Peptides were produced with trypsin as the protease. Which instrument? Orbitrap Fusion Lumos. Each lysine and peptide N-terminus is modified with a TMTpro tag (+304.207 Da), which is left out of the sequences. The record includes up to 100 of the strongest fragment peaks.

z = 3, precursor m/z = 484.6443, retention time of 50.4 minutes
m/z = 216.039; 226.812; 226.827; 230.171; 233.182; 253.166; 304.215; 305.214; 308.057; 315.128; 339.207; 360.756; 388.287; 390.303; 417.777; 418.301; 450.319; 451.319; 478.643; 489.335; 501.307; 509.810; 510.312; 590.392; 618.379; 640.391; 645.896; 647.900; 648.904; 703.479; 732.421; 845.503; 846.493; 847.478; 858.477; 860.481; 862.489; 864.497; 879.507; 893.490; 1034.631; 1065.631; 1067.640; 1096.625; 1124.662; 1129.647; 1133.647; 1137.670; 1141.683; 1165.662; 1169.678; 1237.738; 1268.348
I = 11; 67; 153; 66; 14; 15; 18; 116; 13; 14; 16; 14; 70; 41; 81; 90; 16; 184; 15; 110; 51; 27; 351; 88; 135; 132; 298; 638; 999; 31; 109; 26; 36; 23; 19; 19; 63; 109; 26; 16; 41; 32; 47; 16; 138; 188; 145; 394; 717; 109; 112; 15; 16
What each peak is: y1 (451.319), b3 (618.379), tag ion (305.214), b2 (489.335), b4 (732.421), b1 (418.301), y4++ (417.777), b6++ (501.307), y6 (1034.631), a1 (390.303), y3-NH3 (703.479), b5 (845.503), y2++ (304.215), prec-H2O+++ (478.643), y3++ (360.756)
Sequence: LAENLRK (0.99)
Theoretical neutral mass: 1450.9117 Da
Mass error: -0.4 ppm
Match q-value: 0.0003
Neutral mass: 1450.911 Da
Order taken from the database: none